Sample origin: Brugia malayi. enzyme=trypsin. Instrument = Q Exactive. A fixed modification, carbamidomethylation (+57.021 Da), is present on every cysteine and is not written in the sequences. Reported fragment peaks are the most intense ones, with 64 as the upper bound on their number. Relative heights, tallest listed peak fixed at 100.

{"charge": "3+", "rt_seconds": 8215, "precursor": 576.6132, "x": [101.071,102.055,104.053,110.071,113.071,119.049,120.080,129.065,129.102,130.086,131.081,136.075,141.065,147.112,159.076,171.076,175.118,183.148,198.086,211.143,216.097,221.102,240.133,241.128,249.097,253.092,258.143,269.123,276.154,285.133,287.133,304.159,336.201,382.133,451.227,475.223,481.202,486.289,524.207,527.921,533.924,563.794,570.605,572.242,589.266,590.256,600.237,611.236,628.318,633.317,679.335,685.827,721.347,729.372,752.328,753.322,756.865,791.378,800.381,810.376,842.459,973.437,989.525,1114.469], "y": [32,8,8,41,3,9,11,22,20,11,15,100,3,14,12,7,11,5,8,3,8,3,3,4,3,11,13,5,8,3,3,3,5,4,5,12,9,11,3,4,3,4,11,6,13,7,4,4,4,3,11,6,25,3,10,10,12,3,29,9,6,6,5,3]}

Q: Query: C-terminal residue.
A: Lysine (K).

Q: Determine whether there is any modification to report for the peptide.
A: Modifications to report: none.

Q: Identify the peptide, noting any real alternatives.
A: GASAADEHFLNEPIEK
Assignment confidence: 99%

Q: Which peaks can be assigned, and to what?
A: 147.11 -> y(1), 276.15 -> y(2), 486.29 -> y(4), 729.37 -> y(6), 842.46 -> y(7), 989.53 -> y(8), 563.79 -> y(9)^2, 628.32 -> y(10)^2, 685.83 -> y(11)^2, 721.35 -> y(12)^2, 756.87 -> y(13)^2, 800.38 -> y(14)^2, 533.92 -> y(14)^3, 129.07 -> b(2), 216.10 -> b(3), 287.13 -> b(4), 129.10 -> y(1)-H2O, 130.09 -> y(1)-NH3, 258.14 -> y(2)-H2O, 791.38 -> y(14)-H2O^2, 198.09 -> b(3)-H2O, 269.12 -> b(4)-H2O, 101.07 -> a(2), 570.61 -> p-H2O^3, 131.08 -> AS-CO internal, 141.07 -> AS-H2O internal, 159.08 -> AS internal, 183.15 -> PI-CO internal, 211.14 -> PI internal, 285.13 -> HF internal, 382.13 -> DEH internal, 102.06 -> Imm-E, 110.07 -> Imm-H, 120.08 -> Imm-F
Apparently also in the isolation window: VVHDIDMYYNGNER, charge 3, m/z 575.59; its peaks: 175.12 -> y(1), 304.16 -> y(2), 336.20 -> b(3), 451.23 -> b(4), 475.22 -> y(4), 589.27 -> y(5), 679.34 -> b(6), 752.33 -> y(6), 810.38 -> b(7), 973.44 -> b(8)